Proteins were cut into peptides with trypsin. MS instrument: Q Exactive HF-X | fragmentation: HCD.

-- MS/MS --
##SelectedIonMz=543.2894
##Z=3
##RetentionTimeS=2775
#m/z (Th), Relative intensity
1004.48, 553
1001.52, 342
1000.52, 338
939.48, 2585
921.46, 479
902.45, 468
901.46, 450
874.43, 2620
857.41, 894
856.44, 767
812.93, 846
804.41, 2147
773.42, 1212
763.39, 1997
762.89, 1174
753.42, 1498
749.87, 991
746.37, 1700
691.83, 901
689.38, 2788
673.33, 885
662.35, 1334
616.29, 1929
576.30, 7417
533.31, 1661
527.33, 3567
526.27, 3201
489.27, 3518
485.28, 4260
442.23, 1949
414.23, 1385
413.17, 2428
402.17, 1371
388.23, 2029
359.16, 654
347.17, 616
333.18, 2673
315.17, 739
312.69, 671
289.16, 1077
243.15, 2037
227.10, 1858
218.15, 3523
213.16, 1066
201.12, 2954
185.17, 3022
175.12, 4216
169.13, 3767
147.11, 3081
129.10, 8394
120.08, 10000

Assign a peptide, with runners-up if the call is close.
LKADVPEADLSGVDAK, probability 0.99

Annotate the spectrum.
147.11 (y1), 218.15 (y2), 333.18 (y3), 489.27 (y5), 576.30 (y6), 689.38 (y7), 804.41 (y8), 1004.48 (y10), 312.69 (b6^2+), 753.42 (b7), 939.48 (b9), 129.10 (y1-18), 201.12 (y2-17), 315.17 (y3-18), 414.23 (y4-18), 359.16 (SGVD internal), 413.17 (PEAD internal)

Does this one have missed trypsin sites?
1, located after K2.